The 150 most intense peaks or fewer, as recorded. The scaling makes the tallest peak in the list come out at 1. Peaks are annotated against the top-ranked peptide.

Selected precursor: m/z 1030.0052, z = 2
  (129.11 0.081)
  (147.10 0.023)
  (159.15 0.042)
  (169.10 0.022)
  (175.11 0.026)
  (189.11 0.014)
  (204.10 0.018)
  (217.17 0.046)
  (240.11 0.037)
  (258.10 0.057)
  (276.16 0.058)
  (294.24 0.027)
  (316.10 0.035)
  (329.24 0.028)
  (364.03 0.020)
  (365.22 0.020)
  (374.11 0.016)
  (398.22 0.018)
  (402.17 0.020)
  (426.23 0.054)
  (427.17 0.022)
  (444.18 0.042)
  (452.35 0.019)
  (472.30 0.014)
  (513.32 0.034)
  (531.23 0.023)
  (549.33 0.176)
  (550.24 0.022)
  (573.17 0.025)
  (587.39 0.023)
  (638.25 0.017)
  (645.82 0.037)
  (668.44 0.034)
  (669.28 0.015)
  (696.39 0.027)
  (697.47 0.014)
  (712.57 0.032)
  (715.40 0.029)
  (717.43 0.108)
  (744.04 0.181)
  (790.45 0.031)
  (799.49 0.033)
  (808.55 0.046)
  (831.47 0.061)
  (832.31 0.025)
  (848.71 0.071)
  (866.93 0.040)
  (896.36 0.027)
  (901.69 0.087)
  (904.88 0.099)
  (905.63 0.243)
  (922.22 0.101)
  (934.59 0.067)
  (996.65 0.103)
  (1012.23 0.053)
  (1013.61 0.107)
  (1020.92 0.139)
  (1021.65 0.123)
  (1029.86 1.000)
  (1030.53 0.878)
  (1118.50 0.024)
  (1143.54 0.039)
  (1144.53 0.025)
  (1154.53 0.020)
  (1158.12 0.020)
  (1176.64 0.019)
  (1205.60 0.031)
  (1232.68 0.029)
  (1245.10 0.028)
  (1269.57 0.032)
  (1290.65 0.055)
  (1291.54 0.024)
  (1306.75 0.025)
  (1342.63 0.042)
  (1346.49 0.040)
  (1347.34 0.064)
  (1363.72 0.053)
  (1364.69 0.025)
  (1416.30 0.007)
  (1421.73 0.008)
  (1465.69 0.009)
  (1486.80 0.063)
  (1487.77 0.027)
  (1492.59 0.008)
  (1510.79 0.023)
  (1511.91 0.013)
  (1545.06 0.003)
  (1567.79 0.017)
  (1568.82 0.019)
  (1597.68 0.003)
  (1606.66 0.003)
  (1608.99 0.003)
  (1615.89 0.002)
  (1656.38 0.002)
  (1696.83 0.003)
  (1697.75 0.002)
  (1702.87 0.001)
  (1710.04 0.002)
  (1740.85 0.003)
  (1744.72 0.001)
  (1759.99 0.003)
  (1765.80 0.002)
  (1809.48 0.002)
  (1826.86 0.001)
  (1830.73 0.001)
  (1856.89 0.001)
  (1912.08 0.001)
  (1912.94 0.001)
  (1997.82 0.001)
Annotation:
549.33: b5 or y5
1020.92: parent-18(2+)
717.43: y7
1013.61: y10-18
922.22: y18(2+)
129.11: y1-18
848.71: y17(2+)
831.47: y8
276.16: y2-18
1363.72: y14
217.17: b2
1342.63: b13
668.44: a6
1205.60: y12
294.24: y2
696.39: b6
832.31: y8+i
1364.69: y14+i
1306.75: y13
1118.50: y11
147.10: y1
365.22: y3
364.03: b3
1568.82: y16+i
452.35: y4
1567.79: y16
189.11: a2
697.47: b6+i
1421.73: b14-18
1765.80: b18
1912.94: b19
First choice: SEFKGFGTSSSLNPAPSAFK
Certainty: 90%
Modified residues: none
Elemental formula: C93H139N23O30
Calculated monoisotopic mass: 2058.0058 Da
Precursor error: -4.8 ppm
Share of listed intensity explained: 25%
Protein: Nuclear pore complex protein Nup153 (Nup153, E9Q3G8)
Position in protein: 874-893
Protein's organism: Mus musculus
Precursor neutral mass: 2057.996 Da
Residues the ladder does not order: S1-E2, G5-F6, S10-L12, P14-P16

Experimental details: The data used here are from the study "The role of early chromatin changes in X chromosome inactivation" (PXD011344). This one is from Mus musculus. Protease for the digest: trypsin. Instrument: Orbitrap Fusion, HCD. Fragment tolerance: 0.5 m/z.